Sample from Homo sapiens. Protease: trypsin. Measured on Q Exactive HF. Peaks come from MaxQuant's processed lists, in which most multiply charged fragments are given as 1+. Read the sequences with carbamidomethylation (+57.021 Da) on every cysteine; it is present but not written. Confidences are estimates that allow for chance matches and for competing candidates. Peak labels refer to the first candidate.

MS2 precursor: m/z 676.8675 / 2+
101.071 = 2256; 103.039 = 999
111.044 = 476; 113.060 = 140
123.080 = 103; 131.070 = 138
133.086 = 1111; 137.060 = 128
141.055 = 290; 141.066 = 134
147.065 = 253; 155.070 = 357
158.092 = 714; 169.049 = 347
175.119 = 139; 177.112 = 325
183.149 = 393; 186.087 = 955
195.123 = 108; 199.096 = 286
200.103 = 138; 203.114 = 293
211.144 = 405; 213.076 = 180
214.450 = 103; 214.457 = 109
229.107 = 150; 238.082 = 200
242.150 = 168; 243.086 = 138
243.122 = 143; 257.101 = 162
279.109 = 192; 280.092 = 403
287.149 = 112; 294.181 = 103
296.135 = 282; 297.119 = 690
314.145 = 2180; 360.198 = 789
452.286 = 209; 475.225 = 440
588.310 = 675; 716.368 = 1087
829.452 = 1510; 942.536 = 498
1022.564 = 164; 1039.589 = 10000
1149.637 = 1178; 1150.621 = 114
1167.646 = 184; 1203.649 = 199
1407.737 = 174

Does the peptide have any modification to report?
No, nothing to report.

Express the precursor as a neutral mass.
1351.720 Da [(m/z − 1.00728) × 2].

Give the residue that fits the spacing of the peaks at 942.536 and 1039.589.
The difference is 97.053, which corresponds to proline (P), residue mass 97.053.

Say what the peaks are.
175.119 → y1 +R
360.198 → y3 +NA
475.225 → y4 +D
588.310 → y5 +I
716.368 → y6 +Q
829.452 → y7 +L
942.536 → y8 +I
1039.589 → y9 +P
1167.646 → y10 +Q
186.087 → b2 +NA
314.145 → b3 +Q
1022.564 → y9-NH3
1149.637 → y10-H2O
1150.621 → y10-NH3
296.135 → b3-H2O
297.119 → b3-NH3
158.092 → a2
183.149 → internal-PI-CO
200.103 → internal-AQ
211.144 → internal-PI
242.150 → internal-LQ
452.286 → internal-QPIL
101.071 → imm. Q

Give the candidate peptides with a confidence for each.
* NAQPILQIDNAR (99%)